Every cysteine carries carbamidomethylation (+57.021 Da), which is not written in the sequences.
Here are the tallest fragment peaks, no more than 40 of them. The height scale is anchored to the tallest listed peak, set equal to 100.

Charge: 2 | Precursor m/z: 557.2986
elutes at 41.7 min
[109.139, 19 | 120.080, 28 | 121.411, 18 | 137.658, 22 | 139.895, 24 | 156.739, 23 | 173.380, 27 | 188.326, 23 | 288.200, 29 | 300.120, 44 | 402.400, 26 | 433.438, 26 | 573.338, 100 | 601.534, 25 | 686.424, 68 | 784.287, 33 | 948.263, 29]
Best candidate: DPSQLREVAV
Estimated confidence: 45%
Competing matches: anything else, probability 55%
Fragment annotation:
[109.139, 19 (?) | 120.080, 28 (?) | 121.411, 18 (?) | 137.658, 22 (?) | 139.895, 24 (?) | 156.739, 23 (?) | 173.380, 27 (?) | 188.326, 23 (?) | 288.200, 29 (?) | 300.120, 44 (b3) | 402.400, 26 (?) | 433.438, 26 (?) | 573.338, 100 (y5) | 601.534, 25 (?) | 686.424, 68 (y6) | 784.287, 33 (?) | 948.263, 29 (?)]

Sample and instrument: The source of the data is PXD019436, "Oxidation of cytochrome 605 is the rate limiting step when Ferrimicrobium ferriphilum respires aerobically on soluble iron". Material from Ferrimicrobium acidiphilum DSM 19497 was analysed. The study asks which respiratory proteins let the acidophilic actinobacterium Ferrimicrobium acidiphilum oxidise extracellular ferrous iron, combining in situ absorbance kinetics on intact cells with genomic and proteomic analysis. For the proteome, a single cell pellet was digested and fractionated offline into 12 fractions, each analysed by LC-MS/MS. Sample conditions: strain: DSM 19497; material: cells. Protease used: trypsin. The spectra come from Orbitrap Fusion, and fragmentation was by HCD.